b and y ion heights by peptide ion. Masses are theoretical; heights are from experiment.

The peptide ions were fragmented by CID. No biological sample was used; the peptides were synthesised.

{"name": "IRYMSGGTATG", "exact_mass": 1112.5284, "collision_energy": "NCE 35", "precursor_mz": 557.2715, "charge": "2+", "x": [937.4560,866.4189,844.3505,765.3712,708.3497,681.2872,651.3283,564.2963,550.2467,519.7555,500.7295,469.2317,463.2147,433.7131,433.2558,406.1932,270.1924,248.1241,177.0870], "abundance": [43,10,5,4,3,1,7,7,7,100,1,15,8,1,4,1,5,2,10], "ann": ["b9","b8","y9","b7","b6","y8","b5","b4","y7","b10^2","y10^2","b9^2","y6","b8^2","b3","y5","b2","y3","y2"]}

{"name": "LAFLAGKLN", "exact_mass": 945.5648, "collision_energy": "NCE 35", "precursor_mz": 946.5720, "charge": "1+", "x": [833.4880,814.5186,762.4509,701.4344,615.3824,573.3395,516.3181,502.2984,445.2809,431.2613,374.2398,332.1969], "abundance": [3,100,7,24,5,16,19,6,4,10,3,5], "ann": ["y8","b8","y7","b7","y6","b6","b5","y5","b4","y4","y3","b3"]}

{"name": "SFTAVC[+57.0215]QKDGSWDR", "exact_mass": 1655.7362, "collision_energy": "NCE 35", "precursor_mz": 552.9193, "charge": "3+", "x": [735.3057,711.8251,661.3013,625.7828,620.2787,591.2664,576.2485,563.2573,519.2397,506.2609,496.2332,476.2252,461.7262,432.2039,407.1925,336.1554,235.1077,175.1190], "abundance": [5,100,21,19,4,1,16,2,5,3,2,4,2,2,2,3,9,1], "ann": ["y6","y12^2","y11^2","y10^2","y5","b11^2","y9^2","y4","b9^2","b5","y8^2","y3","b8^2","y7^2","b4","b3","b2","y1"]}

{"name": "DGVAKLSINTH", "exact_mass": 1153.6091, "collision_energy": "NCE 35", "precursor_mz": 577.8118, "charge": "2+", "x": [999.5469,982.5680,898.4993,883.4996,812.4625,784.4564,684.3675,671.3723,584.3402,571.2834,520.2984,500.2771,491.7876,484.2514,471.2562,449.7533,442.2534,406.7349,371.1674,343.1612,342.6874,336.1898,272.1241,257.1244,173.0557], "abundance": [43,30,19,32,53,26,94,17,17,47,100,11,19,21,19,4,75,13,23,26,2,2,17,19,4], "ann": ["b10","y9","b9","y8","y7","b8","y6","b7","b6","y5","y10^2","b10^2","y9^2","y4","b5","b9^2","y8^2","y7^2","y3","b4","y6^2","b7^2","b3","y2","b2"]}

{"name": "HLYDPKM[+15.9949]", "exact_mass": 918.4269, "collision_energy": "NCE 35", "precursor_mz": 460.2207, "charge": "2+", "x": [782.3753,754.3882,669.2913,626.2933,529.2405,506.2279,414.2136,391.6913,391.2010,377.6978,294.1482,251.1503,166.0532], "abundance": [4,6,8,1,93,2,2,17,100,1,2,15,3], "ann": ["y6","b6","y5","b5","b4","y4","b3","y6^2","y3","b6^2","y2","b2","y1"]}

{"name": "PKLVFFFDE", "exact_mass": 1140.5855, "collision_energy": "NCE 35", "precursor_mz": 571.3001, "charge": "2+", "x": [1044.5400,994.5397,916.4451,879.5127,803.3610,732.4443,704.2926,585.3759,557.2242,522.7737,497.7735,440.2600,438.3075,410.1558,339.2391,263.0874,226.1550], "abundance": [4,31,13,56,7,72,66,40,67,2,100,15,70,55,9,49,10], "ann": ["y8","b8","y7","b7","y6","b6","y5","b5","y4","y8^2","b8^2","b7^2","b4","y3","b3","y2","b2"]}

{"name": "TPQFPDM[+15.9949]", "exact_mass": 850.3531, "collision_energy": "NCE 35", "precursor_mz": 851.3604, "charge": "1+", "x": [750.3127,686.3144,653.2599,571.2875,525.2014,474.2347,378.1329,327.1663,281.0802], "abundance": [11,24,15,4,49,70,100,6,8], "ann": ["y6","b6","y5","b5","y4","b4","y3","b3","y2"]}

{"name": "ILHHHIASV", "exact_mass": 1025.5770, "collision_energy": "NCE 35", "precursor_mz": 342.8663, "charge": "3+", "x": [457.2538,455.2563,411.7403,400.7117,376.2217,205.1183,118.0863], "abundance": [3,100,15,2,1,3,2], "ann": ["y8^2","b8^2","b7^2","y7^2","b6^2","y2","y1"]}

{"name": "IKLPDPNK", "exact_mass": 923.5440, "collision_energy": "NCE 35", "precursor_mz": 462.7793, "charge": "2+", "x": [811.4672,778.4457,683.3723,664.4028,570.2882,567.3501,473.2354,406.2372,389.7265,358.2085,355.2704,342.1898,261.1557,242.1863,147.1128], "abundance": [2,3,100,5,88,58,3,23,2,77,35,2,1,44,2], "ann": ["y7","b7","y6","b6","y5","b5","y4","y7^2","b7^2","y3","b3","y6^2","y2","b2","y1"]}

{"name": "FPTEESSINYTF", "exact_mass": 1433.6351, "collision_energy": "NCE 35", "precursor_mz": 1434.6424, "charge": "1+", "x": [1287.5740,1269.5634,1190.5211,1168.5157,1089.4735,1005.4524,960.4309,891.4094,831.3883,778.3254,744.3563,691.2933,657.3243,604.2613,544.2402,475.2187,430.1973], "abundance": [13,55,6,100,5,48,9,38,3,19,19,19,8,31,47,5,2], "ann": ["y11","b11","y10","b10","y9","b9","y8","b8","y7","b7","y6","b6","y5","b5","y4","b4","y3"]}

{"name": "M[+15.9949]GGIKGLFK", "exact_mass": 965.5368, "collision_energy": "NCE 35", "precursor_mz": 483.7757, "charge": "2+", "x": [820.4386,819.5087,762.4872,705.4658,673.3702,592.3817,560.2861,503.2646,464.2867,410.7229,407.2653,381.7473,375.1697,353.2365,337.1887,294.1812,262.0856,205.0641,147.1128], "abundance": [79,31,24,17,53,60,6,4,100,13,9,39,21,2,3,52,30,29,27], "ann": ["b8","y8","y7","y6","b7","y5","b6","b5","y4","b8^2","y3","y7^2","b4","y6^2","b7^2","y2","b3","b2","y1"]}